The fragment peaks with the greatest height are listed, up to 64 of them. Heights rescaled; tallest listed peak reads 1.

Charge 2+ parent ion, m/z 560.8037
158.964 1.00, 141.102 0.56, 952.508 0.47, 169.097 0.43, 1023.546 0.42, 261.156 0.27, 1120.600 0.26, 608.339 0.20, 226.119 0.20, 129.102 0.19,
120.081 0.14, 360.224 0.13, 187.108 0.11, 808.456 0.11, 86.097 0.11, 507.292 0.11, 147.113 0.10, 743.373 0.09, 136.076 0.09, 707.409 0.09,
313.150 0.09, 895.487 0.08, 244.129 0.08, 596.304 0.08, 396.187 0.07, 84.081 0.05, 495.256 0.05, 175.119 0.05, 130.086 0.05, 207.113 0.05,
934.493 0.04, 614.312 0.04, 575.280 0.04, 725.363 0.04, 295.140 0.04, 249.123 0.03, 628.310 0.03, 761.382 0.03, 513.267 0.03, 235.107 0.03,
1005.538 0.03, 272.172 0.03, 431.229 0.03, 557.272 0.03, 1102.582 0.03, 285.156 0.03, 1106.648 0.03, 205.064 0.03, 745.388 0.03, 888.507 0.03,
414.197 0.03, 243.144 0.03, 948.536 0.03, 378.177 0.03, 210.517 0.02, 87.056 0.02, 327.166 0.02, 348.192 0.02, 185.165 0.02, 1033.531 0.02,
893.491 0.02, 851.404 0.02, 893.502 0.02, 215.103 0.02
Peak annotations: 147.11: y(1) +K | 261.16: y(2) +N | 360.22: y(3) +V | 507.29: y(4) +F | 608.34: y(5) +T | 707.41: y(6) +V | 808.46: y(7) +T | 895.49: y(8) +S | 952.51: y(9) +G | 1023.55: y(10) +A | 169.10: b(2) +PA | 226.12: b(3) +G | 313.15: b(4) +S | 414.20: b(5) +T | 513.27: b(6) +V | 614.31: b(7) +T | 761.38: b(8) +F | 129.10: y(1)-H2O | 130.09: y(1)-NH3 | 243.14: y(2)-H2O | 244.13: y(2)-NH3 | 934.49: y(9)-H2O | 1005.54: y(10)-H2O | 295.14: b(4)-H2O | 396.19: b(5)-H2O | 495.26: b(6)-H2O | 596.30: b(7)-H2O | 743.37: b(8)-H2O | 141.10: a(2) | 285.16: a(4) | 1120.60: precursor | 249.12: int. TF | 348.19: int. VTF | 84.08: immonium K-NH3 | 87.06: immonium N | 120.08: immonium F
Top candidate: PAGSTVTFVNK
Confidence: secure
Monoisotopic mass: 1119.5924 Da
Precursor mass error: +0.4 ppm
Intensity explained: 70%
Bonds covered: 10 of 10
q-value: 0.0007
Protein: Cupredoxin (NCAV_1650, A0A2K5AT37)
Protein positions: 73-83
Organism: Candidatus Nitrosocaldus
Measured neutral mass: 1119.593 Da
Peptide ends: one end was not made by the enzyme
Order not fixed by the main ion series: none

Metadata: The specimen is from Candidatus Nitrosocaldus cavascurensis. Protein digestion was performed with trypsin. The peptides were measured on Q Exactive HF. Fragment m/z values are singly charged equivalents where a charge could be assigned, and as recorded otherwise.